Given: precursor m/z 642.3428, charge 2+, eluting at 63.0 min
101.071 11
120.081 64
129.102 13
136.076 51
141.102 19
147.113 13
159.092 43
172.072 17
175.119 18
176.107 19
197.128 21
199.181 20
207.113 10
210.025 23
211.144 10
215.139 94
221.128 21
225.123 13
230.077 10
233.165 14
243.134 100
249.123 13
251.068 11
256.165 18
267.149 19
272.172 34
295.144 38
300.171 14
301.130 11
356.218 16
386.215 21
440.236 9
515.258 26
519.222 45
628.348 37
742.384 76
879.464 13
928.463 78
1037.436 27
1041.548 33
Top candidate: EIIWNLENPR
Conf.: 0.99
Modifications: none | Formula: C58H90N16O17 | Matched intensity: 54% | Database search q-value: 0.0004 | Neutral mass: 1282.671 Da | Order taken from the database: E1-I2
Annotation:
- y(1), 175.119
- y(2), 272.172
- y(3), 386.215
- y(4), 515.258
- y(5), 628.348
- y(6), 742.384
- y(7), 928.463
- y(8), 1041.548
- b(2), 243.134
- b(3), 356.218
- b(2)-H2O, 225.123
- a(2), 215.139
- internal IW, 300.171
- internal WN, 301.130
- imm W, 159.092

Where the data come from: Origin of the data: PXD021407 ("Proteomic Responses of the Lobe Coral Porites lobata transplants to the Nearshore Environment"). The biological material was derived from Porites lobata. The protein sample was treated with trypsin for digestion. Setup: Q Exactive, HCD.